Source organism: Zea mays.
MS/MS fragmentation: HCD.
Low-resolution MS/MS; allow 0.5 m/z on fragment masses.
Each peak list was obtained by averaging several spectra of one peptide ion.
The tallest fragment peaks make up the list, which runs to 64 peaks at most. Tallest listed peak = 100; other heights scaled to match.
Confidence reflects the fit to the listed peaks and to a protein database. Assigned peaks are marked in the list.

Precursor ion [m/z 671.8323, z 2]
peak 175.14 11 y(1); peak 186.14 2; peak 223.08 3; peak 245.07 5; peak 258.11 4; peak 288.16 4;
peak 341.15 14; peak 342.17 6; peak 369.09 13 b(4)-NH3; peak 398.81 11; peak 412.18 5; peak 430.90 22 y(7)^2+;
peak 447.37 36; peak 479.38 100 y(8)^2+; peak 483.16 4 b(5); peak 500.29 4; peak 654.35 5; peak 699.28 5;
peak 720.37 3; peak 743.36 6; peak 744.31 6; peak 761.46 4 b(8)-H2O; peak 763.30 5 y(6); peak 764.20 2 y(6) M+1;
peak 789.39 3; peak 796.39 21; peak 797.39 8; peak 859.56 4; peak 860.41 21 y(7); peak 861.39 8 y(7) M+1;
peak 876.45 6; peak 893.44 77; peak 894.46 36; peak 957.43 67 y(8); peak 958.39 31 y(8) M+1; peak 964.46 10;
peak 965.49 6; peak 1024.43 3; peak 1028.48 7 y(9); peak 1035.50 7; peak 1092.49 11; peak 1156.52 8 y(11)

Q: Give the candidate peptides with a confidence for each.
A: WGAAPPQAM[Oxidation]LER
ID confidence: near certain, 99%
Competing matches: n/a

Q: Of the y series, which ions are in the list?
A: y1, y6, y7, y8, y9 and y11.